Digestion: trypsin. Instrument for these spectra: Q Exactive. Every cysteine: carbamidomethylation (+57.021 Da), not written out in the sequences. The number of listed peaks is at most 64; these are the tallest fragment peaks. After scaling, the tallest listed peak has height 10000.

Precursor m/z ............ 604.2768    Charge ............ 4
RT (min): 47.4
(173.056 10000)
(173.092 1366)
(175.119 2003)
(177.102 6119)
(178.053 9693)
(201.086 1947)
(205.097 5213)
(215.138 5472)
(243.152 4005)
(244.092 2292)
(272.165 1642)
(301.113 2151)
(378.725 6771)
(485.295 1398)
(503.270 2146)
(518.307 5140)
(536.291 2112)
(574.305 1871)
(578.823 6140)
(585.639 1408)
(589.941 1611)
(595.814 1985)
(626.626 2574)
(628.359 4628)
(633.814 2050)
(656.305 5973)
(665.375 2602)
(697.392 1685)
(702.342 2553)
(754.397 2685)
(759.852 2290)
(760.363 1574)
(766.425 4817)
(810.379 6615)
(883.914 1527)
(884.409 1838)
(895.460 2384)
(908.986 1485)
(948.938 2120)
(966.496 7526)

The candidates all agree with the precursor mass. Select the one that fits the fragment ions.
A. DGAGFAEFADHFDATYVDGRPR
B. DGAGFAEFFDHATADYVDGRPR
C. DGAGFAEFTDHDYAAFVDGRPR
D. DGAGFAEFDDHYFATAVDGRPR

C: DGAGFAEFTDHDYAAFVDGRPR.

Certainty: 0.99
What each peak is: 173.06 b2; 175.12 y1; 243.15 y4^2+; 244.09 b3; 301.11 b4; 485.30 y4; 633.81 y11^2+; 656.31 y17^3+; 702.34 y12^2+; 759.85 y13^2+; 810.38 y14^2+; 883.91 y15^2+; 884.41 y15^2+ isotope
Probable co-eluting peptide: ELAETFPVFR/2 at m/z 604.82, with 518.31 y4; 665.38 y5; 766.43 y6; 895.46 y7; 966.50 y8